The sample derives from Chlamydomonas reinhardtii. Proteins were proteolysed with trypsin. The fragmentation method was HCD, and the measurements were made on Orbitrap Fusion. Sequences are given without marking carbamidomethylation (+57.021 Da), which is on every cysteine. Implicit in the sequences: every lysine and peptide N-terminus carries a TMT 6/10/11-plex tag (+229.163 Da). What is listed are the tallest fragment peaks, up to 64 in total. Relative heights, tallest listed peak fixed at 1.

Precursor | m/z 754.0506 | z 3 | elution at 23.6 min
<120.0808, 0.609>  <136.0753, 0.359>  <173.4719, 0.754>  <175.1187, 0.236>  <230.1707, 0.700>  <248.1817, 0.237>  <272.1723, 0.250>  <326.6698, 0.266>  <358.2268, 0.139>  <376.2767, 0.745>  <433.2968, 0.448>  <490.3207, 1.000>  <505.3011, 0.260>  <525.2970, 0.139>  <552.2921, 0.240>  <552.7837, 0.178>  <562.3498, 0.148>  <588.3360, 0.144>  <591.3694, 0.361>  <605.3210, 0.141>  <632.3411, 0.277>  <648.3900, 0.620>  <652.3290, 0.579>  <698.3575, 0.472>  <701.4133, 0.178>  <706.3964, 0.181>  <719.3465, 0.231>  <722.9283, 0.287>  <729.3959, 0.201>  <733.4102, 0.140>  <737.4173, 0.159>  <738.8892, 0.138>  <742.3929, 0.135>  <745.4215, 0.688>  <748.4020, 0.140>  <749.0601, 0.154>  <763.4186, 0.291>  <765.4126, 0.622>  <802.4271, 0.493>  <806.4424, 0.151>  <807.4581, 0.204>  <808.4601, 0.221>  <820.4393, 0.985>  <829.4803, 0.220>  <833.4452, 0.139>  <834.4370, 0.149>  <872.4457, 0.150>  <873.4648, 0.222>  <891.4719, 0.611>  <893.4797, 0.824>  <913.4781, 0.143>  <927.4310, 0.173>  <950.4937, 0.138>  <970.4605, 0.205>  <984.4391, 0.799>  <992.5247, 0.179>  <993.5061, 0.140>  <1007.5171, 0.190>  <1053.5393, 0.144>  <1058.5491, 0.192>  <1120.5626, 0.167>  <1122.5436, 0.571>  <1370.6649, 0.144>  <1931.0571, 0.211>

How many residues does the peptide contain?
A total of 18 residues.

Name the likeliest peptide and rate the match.
  QFM(ox)IQGGDFTAGNGTGGK (99%)

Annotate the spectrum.
y1 +K	376.2767
y2 +G	433.2968
y3 +G	490.3207
y4 +T	591.3694
y5 +G	648.3900
b1 +Q	358.2268
b2 +F	505.3011
b3 +M(ox)	652.3290
b4 +I	765.4126
b5 +Q	893.4797
b6 +G	950.4937
b7 +G	1007.5171
b8 +D	1122.5436
b10 +FT	1370.6649
y7-NH3	802.4271
y8-NH3	873.4648
b3-CH4SO	588.3360
b4-NH3	748.4020
b5-CH4SO	829.4803
b8-CH4SO	1058.5491
a4	737.4173
immonium F	120.0808
cleaved tag	230.1707

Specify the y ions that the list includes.
y1, y2, y3, y4 and y5.

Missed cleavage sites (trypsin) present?
No missed sites.

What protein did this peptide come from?
Peptidyl-prolyl cis-trans isomerase (CHLRE_12g495951v5, A8JDL5), residues 94 to 111.

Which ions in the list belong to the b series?
b1, b2, b3, b4, b5, b6, b7, b8 and b10.